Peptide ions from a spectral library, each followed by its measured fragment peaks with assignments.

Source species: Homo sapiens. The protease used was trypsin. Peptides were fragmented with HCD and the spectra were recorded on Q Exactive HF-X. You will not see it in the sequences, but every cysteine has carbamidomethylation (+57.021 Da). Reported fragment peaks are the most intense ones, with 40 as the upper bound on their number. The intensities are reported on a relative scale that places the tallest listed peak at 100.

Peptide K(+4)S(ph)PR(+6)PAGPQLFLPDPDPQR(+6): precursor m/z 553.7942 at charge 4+
1152.656   3 | 1009.518   5 = b9 | 920.503   3 | 911.538   3 = b9-H3PO4
892.507   4 | 830.410   32 = y7 | 807.416   4 | 733.357   8 = y6
642.891   11 = b12-H3PO4(2+) | 635.343   8 = b11(2+) | 629.399   3 | 621.342   5
618.330   84 = y5 | 617.327   4 | 610.293   4 | 586.353   31 = b11-H3PO4(2+)
585.852   4 | 572.356   10 | 561.806   20 = b10(2+) | 547.807   8
521.279   3 = y4 | 512.818   38 = b10-H3PO4(2+) | 512.322   8 | 505.264   21 = b9(2+)
504.765   3 | 498.822   10 | 456.276   24 = b9-H3PO4(2+) | 455.772   5
449.748   5 | 442.279   4 | 415.709   13 = y7(2+) | 406.250   100 = y3
405.246   5 | 389.223   5 = y3-NH3 | 353.222   4 | 309.669   16 = y5(2+)
300.273   5 | 226.119   4 = internal PQ | 213.087   38 = internal PD | 202.149   5 = b2-H3PO4
Confidence: 0.99

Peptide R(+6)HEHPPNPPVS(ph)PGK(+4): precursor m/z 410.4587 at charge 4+
668.325   8 = y6 | 667.409   4 = y7-H3PO4 | 570.355   24 = y6-H3PO4 | 566.290   66 = b4
538.295   13 = a4 | 486.249   9 = b8(2+) | 473.303   13 = y5-H3PO4 | 459.273   8
437.722   100 = b7(2+) | 437.221   4 | 429.229   12 = b3 | 423.726   18
415.212   17 | 406.209   3 = internal PPNP | 402.227   6 | 383.196   4 = y7(2+)
380.705   3 = b6(2+) | 374.235   17 = y4-H3PO4 | 366.706   5 | 364.128   3 = internal PVS(ph)
363.203   5 | 356.223   4 | 347.181   4 | 339.178   3
334.208   9 = y7-H3PO4(2+) | 332.174   12 = b5(2+) | 316.991   3 | 309.494   19
309.156   33 = internal PPN | 305.212   17 = y3 | 300.188   4 = b2 | 283.648   16 = b4(2+)
281.161   9 | 277.144   6 | 269.650   11 | 264.135   5
244.804   8 | 224.103   5 | 212.104   6 = internal PN | 208.159   7 = y2
Confidence: 0.99